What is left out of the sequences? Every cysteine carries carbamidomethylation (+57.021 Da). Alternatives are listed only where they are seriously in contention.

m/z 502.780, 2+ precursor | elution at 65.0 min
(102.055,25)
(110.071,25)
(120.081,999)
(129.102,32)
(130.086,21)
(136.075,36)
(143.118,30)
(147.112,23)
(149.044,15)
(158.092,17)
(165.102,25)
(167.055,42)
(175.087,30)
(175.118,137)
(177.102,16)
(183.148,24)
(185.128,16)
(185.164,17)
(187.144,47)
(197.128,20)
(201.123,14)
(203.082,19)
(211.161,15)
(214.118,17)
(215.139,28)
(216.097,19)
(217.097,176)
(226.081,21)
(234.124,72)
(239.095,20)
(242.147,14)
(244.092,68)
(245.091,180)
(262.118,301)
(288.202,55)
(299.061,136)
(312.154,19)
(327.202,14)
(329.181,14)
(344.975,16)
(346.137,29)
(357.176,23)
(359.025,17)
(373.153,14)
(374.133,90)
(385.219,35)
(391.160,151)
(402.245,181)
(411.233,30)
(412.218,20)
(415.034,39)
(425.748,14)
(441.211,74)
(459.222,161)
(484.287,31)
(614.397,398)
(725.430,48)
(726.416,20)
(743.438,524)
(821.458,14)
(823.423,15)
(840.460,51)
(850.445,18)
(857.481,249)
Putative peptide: FNEIVNLR
Match confidence: 99%
Competing matches: none found
Calculated monoisotopic mass: 1003.5451 Da
Backbone bonds with an ion: 6 of 7
Order not fixed by the main ion series: I4-V5
Ion assignments: 102.055 immonium E; 120.081 immonium F; 158.092 y(1)-NH3; 175.118 y(1); 214.118 internal-VN; 216.097 internal-NE-CO; 226.081 internal-NE-H2O; 234.124 a(2); 244.092 internal-NE; 245.091 b(2)-NH3; 262.118 b(2); 288.202 y(2); 327.202 internal-IVN; 357.176 internal-NEI; 373.153 b(3)-H2O; 374.133 b(3)-NH3; 385.219 y(3)-NH3; 391.160 b(3); 402.245 y(3); 484.287 y(4)-NH3; 614.397 y(5); 725.430 y(6)-H2O; 726.416 y(6)-NH3; 743.438 y(6); 840.460 y(7)-NH3; 857.481 y(7)

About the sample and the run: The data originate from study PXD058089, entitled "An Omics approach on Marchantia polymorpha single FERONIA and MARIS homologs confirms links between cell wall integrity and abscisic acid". Species: Marchantia polymorpha. Enzyme: trypsin. For these measurements the instrument was Q Exactive Plus and fragmentation was done by HCD.